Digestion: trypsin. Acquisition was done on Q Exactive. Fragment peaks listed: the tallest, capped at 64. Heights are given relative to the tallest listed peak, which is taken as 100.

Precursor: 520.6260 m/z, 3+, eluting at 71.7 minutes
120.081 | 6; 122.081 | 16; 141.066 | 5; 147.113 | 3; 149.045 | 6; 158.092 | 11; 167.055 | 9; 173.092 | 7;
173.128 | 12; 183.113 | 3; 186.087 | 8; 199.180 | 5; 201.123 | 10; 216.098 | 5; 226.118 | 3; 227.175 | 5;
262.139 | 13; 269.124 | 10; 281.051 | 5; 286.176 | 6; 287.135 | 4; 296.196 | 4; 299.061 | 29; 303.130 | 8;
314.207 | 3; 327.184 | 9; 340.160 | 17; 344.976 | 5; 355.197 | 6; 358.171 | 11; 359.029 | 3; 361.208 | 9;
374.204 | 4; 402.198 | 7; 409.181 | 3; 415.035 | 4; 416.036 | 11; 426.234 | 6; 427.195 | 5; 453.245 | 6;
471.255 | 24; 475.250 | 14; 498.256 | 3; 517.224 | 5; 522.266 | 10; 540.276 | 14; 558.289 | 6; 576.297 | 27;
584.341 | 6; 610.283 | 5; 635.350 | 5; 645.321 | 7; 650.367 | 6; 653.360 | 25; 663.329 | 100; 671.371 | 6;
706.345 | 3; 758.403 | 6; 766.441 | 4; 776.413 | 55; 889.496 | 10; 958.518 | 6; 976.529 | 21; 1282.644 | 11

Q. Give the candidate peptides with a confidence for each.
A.
1. NATALISLLSTNVDK: near certain, 99%

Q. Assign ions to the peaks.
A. 147.113 y1 | 158.092 a2 | 173.092 internal AT | 173.128 internal IS-CO | 183.113 internal IS-H2O | 186.087 b2 | 199.180 internal LI-CO | 201.123 internal IS | 216.098 internal TN | 227.175 internal LI | 262.139 y2 | 269.124 b3-H2O | 286.176 internal TAL | 287.135 b3 | 296.196 internal LIS-H2O | 303.130 internal STN | 314.207 internal LIS | 340.160 b4-H2O | 358.171 b4 | 361.208 y3 | 402.198 internal STNV | 453.245 b5-H2O | 471.255 b5 | 475.250 y4 | 558.289 y5-H2O | 576.297 y5 | 584.341 b6 | 645.321 y6-H2O | 653.360 b7-H2O | 663.329 y6 | 671.371 b7 | 758.403 y7-H2O | 766.441 b8-H2O | 776.413 y7 | 889.496 y8 | 958.518 y9-H2O | 976.529 y9

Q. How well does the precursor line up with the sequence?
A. A theoretical m/z of 520.6262 puts the error at -0.3 ppm.

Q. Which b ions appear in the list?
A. b2, b3, b4, b5, b6 and b7.

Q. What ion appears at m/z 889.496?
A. The peak at m/z 889.496 is y8: the last 8 residues (LLSTNVDK), charge 1+.

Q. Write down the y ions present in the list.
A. y1, y2, y3, y4, y5, y6, y7, y8 and y9.